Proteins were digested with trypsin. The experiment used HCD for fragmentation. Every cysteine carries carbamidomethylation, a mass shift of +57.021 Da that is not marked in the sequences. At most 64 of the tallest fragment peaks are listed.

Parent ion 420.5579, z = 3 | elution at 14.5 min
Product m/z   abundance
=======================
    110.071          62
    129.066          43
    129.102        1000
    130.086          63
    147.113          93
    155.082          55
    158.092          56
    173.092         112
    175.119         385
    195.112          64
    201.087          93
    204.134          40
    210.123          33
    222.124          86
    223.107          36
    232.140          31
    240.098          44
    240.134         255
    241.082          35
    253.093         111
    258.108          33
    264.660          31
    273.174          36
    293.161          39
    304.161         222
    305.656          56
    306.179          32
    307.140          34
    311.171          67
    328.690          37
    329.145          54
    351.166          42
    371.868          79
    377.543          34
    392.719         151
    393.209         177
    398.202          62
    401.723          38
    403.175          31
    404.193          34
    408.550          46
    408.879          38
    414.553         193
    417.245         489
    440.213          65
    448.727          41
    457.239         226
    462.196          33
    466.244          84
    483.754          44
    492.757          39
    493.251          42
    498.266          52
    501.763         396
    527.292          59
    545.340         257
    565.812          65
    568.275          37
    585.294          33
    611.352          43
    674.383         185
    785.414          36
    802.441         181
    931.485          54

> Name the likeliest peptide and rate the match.
1. EKAEQEKLER (99%)

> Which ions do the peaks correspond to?
158.092: y1-NH3
173.092: internal AE-CO
175.119: y1
201.087: internal AE
240.098: internal EQ-H2O
240.134: b2-H2O
258.108: internal EQ
264.660: y4-NH3^2
273.174: y4^2
304.161: y2
311.171: b3-H2O
328.690: y5-H2O^2
329.145: internal AEQ
377.543: y9^3
392.719: y6-H2O^2
393.209: y6-NH3^2
401.723: y6^2
414.553: parent-H2O^3
417.245: y3
440.213: b4-H2O
457.239: y7-H2O^2
466.244: y7^2
492.757: y8-H2O^2
493.251: y8-NH3^2
501.763: y8^2
545.340: y4
565.812: y9^2
568.275: b5-H2O
674.383: y5
785.414: y6-NH3
802.441: y6
931.485: y7